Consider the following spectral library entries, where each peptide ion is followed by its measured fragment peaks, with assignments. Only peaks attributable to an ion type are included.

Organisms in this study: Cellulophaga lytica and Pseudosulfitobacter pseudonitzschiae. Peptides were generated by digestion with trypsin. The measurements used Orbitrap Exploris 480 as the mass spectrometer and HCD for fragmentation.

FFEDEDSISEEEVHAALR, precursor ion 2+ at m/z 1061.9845
-----
[120.081:23] (Imm-F)
[175.119:12] (y1)
[245.077:6] (internal-ED)
[267.149:34] (a2)
[277.118:5] (internal-FE)
[288.203:8] (y2)
[295.144:21] (b2)
[359.240:17] (y3)
[392.145:10] (internal-FED)
[424.188:9] (b3)
[430.277:25] (y4)
[489.146:6] (internal-EDED)
[521.191:7] (internal-FEDE)
[539.213:12] (b4)
[567.336:39] (y5)
[666.405:15] (y6)
[668.257:6] (b5)
[783.283:9] (b6)
[795.448:15] (y7)
[850.392:5] (y15^2+)
[850.892:7] (y15^2+ iso1)
[852.308:10] (b7-H2O)
[870.321:6] (b7)
[914.915:8] (y16^2+)
[915.418:10] (y16^2+ iso1)
[924.491:21] (y8)
[1140.566:100] (y10)
[1253.648:20] (y11)
[1340.682:26] (y12)
[1455.709:20] (y13)
[1584.754:7] (y14)
[1699.772:6] (y15)
-----
ID confidence: firm, 99%

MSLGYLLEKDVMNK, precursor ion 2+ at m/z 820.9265
-----
[104.053:42] (Imm-M)
[129.102:57] (y1-H2O)
[130.086:18] (y1-NH3)
[136.076:30] (Imm-Y)
[147.113:36] (y1)
[191.085:26] (a2)
[201.069:16] (b2-H2O)
[219.080:45] (b2)
[244.129:18] (y2-NH3)
[258.145:20] (internal-EK)
[261.156:64] (y2)
[314.154:36] (b3-H2O)
[334.177:29] (internal-LGY)
[389.187:30] (b4)
[392.196:38] (y3)
[491.265:40] (y4)
[524.254:31] (a5)
[552.247:17] (b5)
[606.290:30] (y5)
[655.345:33] (y11^2+)
[711.885:35] (y12^2+)
[712.388:50] (y12^2+ iso1)
[734.387:37] (y6)
[755.408:29] (y13^2+)
[755.906:33] (y13^2+ iso1)
[863.429:66] (y7)
[959.488:16] (y8-NH3)
[976.515:100] (y8)
[1089.597:77] (y9)
[1150.582:26] (b10)
[1249.651:25] (b11)
[1252.665:29] (y10)
[1309.684:50] (y11)
[1380.690:15] (b12)
-----
ID confidence: firm, 99%